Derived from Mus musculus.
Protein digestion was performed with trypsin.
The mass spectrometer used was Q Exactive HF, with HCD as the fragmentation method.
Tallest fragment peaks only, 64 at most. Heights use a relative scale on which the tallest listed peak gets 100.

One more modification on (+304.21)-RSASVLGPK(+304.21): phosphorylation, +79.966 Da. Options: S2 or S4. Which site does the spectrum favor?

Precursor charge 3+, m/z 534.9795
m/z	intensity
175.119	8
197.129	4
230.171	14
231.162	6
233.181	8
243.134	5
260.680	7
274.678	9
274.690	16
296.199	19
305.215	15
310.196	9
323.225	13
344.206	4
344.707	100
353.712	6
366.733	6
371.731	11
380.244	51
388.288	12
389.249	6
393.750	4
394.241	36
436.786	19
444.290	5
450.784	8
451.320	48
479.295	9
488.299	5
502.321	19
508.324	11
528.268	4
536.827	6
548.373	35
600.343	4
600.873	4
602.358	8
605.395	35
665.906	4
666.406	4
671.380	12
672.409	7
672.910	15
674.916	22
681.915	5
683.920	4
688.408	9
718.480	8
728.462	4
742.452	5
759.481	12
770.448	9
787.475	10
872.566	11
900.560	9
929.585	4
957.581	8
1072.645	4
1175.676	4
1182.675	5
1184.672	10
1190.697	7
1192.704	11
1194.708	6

The site is S4, that is, (+304.21)-RSAS(+79.97)VLGPK(+304.21). Ion evidence (b2^2 at 274.678 and b3^2 at 310.196) fits S4, not S2.

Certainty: 0.99
Explained peaks:
b1^2: 231.162
b2^2: 274.678
y2^2: 274.690
tag ion: 305.215
b3^2: 310.196
b4-H3PO4^2: 344.707
b5-H3PO4^2: 394.241
b6-H3PO4^2: 450.784
y1: 451.320
b7-H3PO4^2: 479.295
precursor-H3PO4^3: 502.321
y2: 548.373
b3-NH3: 602.358
y3: 605.395
b4-H3PO4: 688.408
y4: 718.480
b5-H3PO4: 787.475
b6-H3PO4: 900.560
b7-H3PO4: 957.581